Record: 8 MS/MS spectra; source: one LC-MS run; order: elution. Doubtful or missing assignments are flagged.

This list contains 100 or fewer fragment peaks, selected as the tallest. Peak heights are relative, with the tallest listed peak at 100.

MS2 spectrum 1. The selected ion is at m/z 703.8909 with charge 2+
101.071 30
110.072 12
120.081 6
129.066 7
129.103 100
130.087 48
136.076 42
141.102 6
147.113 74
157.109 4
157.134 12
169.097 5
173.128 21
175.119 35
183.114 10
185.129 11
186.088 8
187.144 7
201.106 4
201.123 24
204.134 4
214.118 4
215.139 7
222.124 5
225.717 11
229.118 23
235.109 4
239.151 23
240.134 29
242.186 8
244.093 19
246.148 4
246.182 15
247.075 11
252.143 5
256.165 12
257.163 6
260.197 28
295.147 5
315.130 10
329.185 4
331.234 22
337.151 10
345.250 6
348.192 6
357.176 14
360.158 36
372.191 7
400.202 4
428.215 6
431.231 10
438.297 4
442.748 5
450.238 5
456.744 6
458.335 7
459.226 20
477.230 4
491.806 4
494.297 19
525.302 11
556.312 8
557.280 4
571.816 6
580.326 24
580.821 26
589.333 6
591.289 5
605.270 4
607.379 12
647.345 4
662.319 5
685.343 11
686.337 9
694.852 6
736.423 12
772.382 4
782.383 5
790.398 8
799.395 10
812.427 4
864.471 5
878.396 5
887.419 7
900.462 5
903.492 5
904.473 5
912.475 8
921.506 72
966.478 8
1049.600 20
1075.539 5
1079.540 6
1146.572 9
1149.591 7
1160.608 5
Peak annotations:
147.11	y1 +K
260.20	y2 +I
331.23	y3 +A
494.30	y4 +Y
607.38	y5 +L
736.42	y6 +E
864.47	y7 +Q
921.51	y8 +G
1049.60	y9 +K
525.30	y9++
589.33	y10++ +Q
229.12	b2 +LD
357.18	b3 +Q
799.40	b7
400.20	b7++
912.48	b8 +L
456.74	b8++
1075.54	b9 +Y
1146.57	b10 +A
129.10	y1-H2O
130.09	y1-NH3
242.19	y2-H2O
903.49	y8-H2O
904.47	y8-NH3
580.33	y10-H2O++
580.82	y10-NH3++
201.12	a2
329.19	a3
157.13	int(AI-CO)
185.13	int(AI)
186.09	int(GQ)
235.11	int(YA)
244.09	int(DQ)
315.13	int(GQE)
348.19	int(LYA)
428.22	int(GQEL)
101.07	imm Q
136.08	imm Y
Interpretation: LDQKGQELYAIK with an M+1 precursor, secure, 99%
PTMs: none
Elemental formula: C63H104N16O20
Explained intensity: 60%
Bond coverage: 10 of 11
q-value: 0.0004

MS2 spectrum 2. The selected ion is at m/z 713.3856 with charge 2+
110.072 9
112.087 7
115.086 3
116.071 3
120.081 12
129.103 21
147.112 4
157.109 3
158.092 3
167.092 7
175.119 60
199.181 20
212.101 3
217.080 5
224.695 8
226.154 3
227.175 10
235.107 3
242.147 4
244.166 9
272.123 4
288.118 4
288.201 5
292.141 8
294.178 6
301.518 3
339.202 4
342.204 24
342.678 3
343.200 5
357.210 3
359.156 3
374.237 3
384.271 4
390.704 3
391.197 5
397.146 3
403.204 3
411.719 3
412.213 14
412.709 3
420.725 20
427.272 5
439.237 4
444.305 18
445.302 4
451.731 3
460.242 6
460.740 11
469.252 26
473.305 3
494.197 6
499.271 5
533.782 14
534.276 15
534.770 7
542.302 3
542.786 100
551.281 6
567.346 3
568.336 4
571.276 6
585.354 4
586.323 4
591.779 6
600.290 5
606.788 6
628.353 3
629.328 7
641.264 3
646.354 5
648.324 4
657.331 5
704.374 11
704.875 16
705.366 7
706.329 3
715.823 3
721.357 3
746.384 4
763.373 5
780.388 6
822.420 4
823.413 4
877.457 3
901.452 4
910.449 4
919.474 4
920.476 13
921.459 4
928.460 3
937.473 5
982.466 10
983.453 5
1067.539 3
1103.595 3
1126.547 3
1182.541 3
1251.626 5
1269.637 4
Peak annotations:
175.12	y1 +R
444.31	y3 +LR
646.35	y5 +SD
420.73	y6++ +H[+57.0215]
469.25	y7++ +P
542.79	y8++ +F
600.29	y9++ +D
227.18	b2 +IL
342.20	b3 +D
586.32	b5 +FP
390.70	b6++ +H[+57.0215]
982.47	b8 +SD
157.11	y1-H2O
158.09	y1-NH3
427.27	y3-NH3
542.30	y4-NH3
628.35	y5-H2O
629.33	y5-NH3
822.42	y6-H2O
823.41	y6-NH3
411.72	y6-H2O++
412.21	y6-NH3++
919.47	y7-H2O
920.48	y7-NH3
460.24	y7-H2O++
460.74	y7-NH3++
1067.54	y8-NH3
533.78	y8-H2O++
534.28	y8-NH3++
591.78	y9-NH3++
648.32	y10-NH3++
199.18	a2
704.37	prec-H2O++
704.88	prec-NH3++
292.14	int(PH[+57.0215])
397.15	int(H[+57.0215]SD)
494.20	int(PH[+57.0215]SD)
110.07	imm H
112.09	imm R-NH3
120.08	imm F
Interpretation: ILDFPH[+57.0215]SDLRR, probable, 90%
PTMs: carbamidomethylation on H6
Elemental formula: C63H100N20O18
Explained intensity: 65%
Bond coverage: 7 of 10
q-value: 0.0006

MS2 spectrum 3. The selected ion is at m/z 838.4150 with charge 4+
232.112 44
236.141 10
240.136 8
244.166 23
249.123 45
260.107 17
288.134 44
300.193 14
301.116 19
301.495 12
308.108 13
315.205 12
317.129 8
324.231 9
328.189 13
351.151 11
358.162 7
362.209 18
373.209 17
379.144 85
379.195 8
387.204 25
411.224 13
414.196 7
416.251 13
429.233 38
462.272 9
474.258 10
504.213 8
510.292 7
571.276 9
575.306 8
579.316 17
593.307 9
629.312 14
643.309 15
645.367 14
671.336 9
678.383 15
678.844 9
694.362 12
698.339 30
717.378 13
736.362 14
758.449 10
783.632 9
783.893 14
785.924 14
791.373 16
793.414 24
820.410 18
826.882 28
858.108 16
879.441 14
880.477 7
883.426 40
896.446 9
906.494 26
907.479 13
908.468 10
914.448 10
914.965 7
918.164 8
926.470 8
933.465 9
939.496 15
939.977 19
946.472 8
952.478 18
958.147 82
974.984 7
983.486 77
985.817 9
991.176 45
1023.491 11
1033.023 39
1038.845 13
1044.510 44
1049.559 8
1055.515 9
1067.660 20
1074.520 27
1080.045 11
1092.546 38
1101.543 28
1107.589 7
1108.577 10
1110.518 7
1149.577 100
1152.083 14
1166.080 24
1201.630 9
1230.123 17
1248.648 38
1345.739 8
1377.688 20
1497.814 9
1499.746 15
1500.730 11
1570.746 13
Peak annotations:
462.27	y4
593.31	y5 +M
694.36	y6 +T
879.44	y8 +GQ
1023.49	y10 +GS
1110.52	y11 +S
698.34	y13++ +RE
791.37	y15++ +AD
826.88	y16++ +A
883.43	y17++ +L
939.98	y18++ +L
983.49	y19++ +S
1033.02	y20++ +V
1101.54	y21++ +H
1166.08	y22++ +E
1230.12	y23++ +K
820.41	y23+++
858.11	y24+++ +L
896.45	y25+++ +D
958.15	y27+++ +GQ
991.18	y28+++ +V
1044.51	y29+++ +C[+57.0215]
783.63	y29++++
379.14	b3 +AFC[+57.0215]
643.31	b11++
736.36	b13++ +VS
575.31	y5-H2O
974.98	y19-NH3++
1092.55	y21-H2O++
783.89	b14-H2O++
351.15	a3
232.11	int(C[+57.0215]V-CO)
260.11	int(C[+57.0215]V)
300.19	int(VSL)
301.12	int(GQD)
308.11	int(FC[+57.0215])
317.13	int(C[+57.0215]VG)
414.20	int(GQDL)
Interpretation: AFC[+57.0215]VGQDLKEHVSLLAADRESGSGQTMSTVR with an M+1 precursor, secure, 99%
PTMs: carbamidomethylation on C3
Elemental formula: C139H229N43O49S2
Explained intensity: 48%
Bond coverage: 21 of 30
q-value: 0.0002

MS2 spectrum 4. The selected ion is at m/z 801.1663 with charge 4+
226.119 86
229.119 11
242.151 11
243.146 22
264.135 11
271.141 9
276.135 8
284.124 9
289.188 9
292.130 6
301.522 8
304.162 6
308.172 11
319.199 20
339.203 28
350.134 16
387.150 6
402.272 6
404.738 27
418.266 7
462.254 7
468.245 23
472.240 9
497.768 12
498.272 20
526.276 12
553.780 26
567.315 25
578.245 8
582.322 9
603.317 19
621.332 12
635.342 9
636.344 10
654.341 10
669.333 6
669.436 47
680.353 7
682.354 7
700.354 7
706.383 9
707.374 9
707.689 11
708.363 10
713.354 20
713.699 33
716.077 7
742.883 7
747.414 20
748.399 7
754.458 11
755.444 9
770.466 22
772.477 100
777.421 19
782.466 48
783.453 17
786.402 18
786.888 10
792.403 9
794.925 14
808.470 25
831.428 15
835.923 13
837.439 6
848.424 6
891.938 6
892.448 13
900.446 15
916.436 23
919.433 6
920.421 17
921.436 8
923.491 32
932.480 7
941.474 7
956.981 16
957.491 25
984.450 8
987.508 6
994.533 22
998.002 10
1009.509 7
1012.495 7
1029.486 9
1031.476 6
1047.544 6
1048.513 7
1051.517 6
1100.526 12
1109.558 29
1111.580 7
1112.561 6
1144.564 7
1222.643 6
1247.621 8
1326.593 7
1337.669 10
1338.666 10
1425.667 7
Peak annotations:
289.19	y3 +AAK
402.27	y4 +L
669.44	y7 +PGL
794.93	y15++
932.48	y17++ +FQ
998.00	y18++ +M
1047.54	y19++ +V
1111.58	y20++ +Q
1337.67	y24++
526.28	b5
831.43	b8 +PAH
553.78	b10++ +FQ
603.32	b11++ +V
919.43	b16++
786.40	y15-NH3++
923.49	y17-H2O++
Interpretation: FALGHPAHFQVMFQPELHRGDDPGLLAAK with an M+2 precursor, probable, 90%
PTMs: none
Elemental formula: C147H219N41O38S
Explained intensity: 17%
Bond coverage: 11 of 28
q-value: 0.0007

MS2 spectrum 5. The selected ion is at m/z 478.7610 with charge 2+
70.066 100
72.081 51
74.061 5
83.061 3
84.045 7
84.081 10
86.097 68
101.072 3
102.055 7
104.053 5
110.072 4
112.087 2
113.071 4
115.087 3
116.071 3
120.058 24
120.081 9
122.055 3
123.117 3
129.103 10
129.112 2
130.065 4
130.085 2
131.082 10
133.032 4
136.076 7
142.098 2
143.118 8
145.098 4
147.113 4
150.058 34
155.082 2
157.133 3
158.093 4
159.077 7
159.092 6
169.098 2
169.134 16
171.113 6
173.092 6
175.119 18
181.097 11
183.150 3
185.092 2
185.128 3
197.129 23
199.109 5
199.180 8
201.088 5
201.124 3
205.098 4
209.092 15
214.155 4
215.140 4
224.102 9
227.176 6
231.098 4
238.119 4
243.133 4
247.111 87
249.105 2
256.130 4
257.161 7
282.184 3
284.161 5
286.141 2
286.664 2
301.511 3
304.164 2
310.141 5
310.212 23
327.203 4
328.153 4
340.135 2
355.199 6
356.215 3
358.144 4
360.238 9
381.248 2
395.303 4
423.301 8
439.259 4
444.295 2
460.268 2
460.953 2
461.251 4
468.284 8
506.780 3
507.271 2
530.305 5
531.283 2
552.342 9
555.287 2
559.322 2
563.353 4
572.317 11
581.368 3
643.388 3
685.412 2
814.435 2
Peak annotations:
150.06	y1 +M
247.11	y2 +P
159.08	b2 +AS
256.13	b3 +P
355.20	b4 +V
468.28	b5 +L
581.37	b6 +L
358.14	y3-H2O
238.12	b3-H2O
563.35	b6-H2O
131.08	a2
327.20	a4
169.13	int(PV-CO)
185.09	int(SP)
197.13	int(PV)
199.18	int(LL-CO)
215.14	int(LE-CO)
227.18	int(LL)
243.13	int(LE)
284.16	int(SPV)
310.21	int(PVL)
423.30	int(PVLL)
552.34	int(PVLLE)
70.07	imm P
72.08	imm V
84.05	imm E-H2O
86.10	imm L/I
102.06	imm E
104.05	imm M
Interpretation: ASPVLLEPM, secure, 99%
PTMs: none
Elemental formula: C43H73N9O13S
Explained intensity: 61%
Bond coverage: 7 of 8
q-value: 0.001

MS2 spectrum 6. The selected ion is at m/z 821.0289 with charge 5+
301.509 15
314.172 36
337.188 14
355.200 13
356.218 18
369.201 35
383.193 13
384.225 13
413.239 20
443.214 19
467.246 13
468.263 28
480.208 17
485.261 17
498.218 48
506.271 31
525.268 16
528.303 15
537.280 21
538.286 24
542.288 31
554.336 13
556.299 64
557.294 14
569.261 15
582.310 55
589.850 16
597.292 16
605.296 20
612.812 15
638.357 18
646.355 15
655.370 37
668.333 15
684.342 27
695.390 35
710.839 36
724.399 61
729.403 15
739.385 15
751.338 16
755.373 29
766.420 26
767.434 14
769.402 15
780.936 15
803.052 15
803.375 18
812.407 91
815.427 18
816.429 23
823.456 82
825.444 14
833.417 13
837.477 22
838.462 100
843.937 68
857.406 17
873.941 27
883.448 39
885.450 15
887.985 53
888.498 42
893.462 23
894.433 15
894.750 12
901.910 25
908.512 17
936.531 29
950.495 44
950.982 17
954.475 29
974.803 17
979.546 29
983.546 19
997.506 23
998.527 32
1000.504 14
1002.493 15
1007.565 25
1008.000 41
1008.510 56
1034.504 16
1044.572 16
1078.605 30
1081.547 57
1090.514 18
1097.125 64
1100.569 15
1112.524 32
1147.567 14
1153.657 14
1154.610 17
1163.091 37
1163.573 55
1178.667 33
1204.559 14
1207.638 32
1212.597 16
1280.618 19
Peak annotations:
369.20	y3 +HGR
468.26	y4 +V
582.31	y5 +N
695.39	y6 +L
766.42	y7 +A
823.46	y8 +G
936.53	y9 +I
1007.57	y10 +A
1078.61	y11 +A
1207.64	y12 +E
729.40	y14++ +HL
815.43	y16++ +GD
843.94	y17++ +G
893.46	y18++ +V
950.50	y19++ +N
1008.00	y20++ +D
1081.55	y21++ +F
1163.09	y22++ +Y
1212.60	y23++ +V
724.40	b7
837.48	b8 +L
554.34	b11++ +KAA
1178.67	b12 +A
589.85	b12++
780.94	b16++
838.46	b17++ +D
887.99	b18++ +V
1100.57	b21++ +YFD
314.17	int(LEA)
383.19	int(PDGI)
498.22	int(PDGID)
525.27	int(PVAEQ)
1008.51	y20++ M+1
Interpretation: KAPVAEQLKAAAPDGIDVYFDNVGGDHLEAAIGALNVHGR with an M+2 precursor, secure, 98%
PTMs: none
Elemental formula: C181H284N52O57
Explained intensity: 44%
Bond coverage: 24 of 39
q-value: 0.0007

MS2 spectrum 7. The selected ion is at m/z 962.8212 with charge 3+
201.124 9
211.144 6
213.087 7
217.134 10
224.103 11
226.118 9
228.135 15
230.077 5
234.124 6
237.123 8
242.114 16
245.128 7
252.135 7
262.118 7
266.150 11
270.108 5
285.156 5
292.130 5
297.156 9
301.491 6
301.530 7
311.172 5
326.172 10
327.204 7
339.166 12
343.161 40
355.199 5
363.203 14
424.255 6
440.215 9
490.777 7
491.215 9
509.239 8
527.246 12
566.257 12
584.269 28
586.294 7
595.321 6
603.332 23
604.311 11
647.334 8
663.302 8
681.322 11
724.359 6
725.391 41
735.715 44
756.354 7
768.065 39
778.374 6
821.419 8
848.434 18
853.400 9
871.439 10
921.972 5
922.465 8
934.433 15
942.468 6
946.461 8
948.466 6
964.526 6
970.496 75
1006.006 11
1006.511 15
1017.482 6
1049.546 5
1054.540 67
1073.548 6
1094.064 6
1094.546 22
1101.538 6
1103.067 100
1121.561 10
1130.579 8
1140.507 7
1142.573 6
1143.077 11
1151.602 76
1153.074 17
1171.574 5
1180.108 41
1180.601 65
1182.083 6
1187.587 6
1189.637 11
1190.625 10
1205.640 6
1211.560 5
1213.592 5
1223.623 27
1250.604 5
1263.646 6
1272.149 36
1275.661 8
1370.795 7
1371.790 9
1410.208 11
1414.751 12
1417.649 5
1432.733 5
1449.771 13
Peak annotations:
490.78	y8++
603.33	y11++ +PGA
1449.77	y13 +PF
725.39	y13++
871.44	y15++ +YE
921.97	y16++ +T
970.50	y17++ +P
1006.01	y18++ +A
1054.54	y19++ +P
1103.07	y20++ +P
1151.60	y21++ +P
1180.11	y22++ +G
1223.62	y23++ +S
1272.15	y24++ +P
228.14	b3 +LGG
343.16	b4 +D
440.22	b5 +P
527.25	b6 +S
584.27	b7 +G
681.32	b8 +P
778.37	b9 +P
946.46	b11 +PA
1094.06	y20-H2O++
1094.55	y20-NH3++
1143.08	y21-NH3++
1263.65	y24-NH3++
509.24	b6-H2O
566.26	b7-H2O
213.09	int(DP)
217.13	int(PF-CO)
224.10	int(PSG-H2O)
226.12	int(PGA)
230.08	int(GGD)
242.11	int(PSG)
245.13	int(PF)
252.14	int(GPP)
266.15	int(PPA)
270.11	int(GDP)
285.16	int(QVG)
297.16	int(PGAA)
339.17	int(PSGP)
363.20	int(PPPA)
491.22	int(PTYE)
1006.51	y18++ M+1
1180.60	y22++ M+1
Interpretation: LGGDPSGPPPAPTYEPFPGAAFFQVGRR with an M+1 precursor, secure, 99%
PTMs: none
Elemental formula: C134H193N35O37
Explained intensity: 66%
Bond coverage: 14 of 27
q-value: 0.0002

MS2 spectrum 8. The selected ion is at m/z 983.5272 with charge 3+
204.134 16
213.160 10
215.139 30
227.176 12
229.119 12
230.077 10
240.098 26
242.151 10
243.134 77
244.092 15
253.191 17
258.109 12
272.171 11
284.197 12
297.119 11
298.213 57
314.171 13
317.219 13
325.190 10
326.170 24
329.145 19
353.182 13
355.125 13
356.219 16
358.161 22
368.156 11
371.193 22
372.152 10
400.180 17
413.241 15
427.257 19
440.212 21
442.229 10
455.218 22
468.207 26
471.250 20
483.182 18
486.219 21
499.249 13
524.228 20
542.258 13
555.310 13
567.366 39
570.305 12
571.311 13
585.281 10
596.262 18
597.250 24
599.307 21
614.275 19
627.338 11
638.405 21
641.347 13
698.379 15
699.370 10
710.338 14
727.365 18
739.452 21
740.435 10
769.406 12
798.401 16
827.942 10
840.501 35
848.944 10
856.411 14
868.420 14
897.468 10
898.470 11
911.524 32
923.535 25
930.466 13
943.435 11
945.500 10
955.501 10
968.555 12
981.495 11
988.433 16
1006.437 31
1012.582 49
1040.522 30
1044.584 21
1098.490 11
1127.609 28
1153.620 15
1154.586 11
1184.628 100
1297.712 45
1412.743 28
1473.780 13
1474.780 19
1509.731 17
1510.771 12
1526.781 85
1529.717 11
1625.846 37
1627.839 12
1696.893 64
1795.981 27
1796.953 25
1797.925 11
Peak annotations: no assignments
Interpretation: unknown

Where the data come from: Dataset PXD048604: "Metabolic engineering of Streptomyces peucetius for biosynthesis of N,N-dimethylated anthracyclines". The sample comes from Streptomyces peucetius subsp. caesius. The digest was prepared with trypsin. Acquisition: HCD on Q Exactive HF.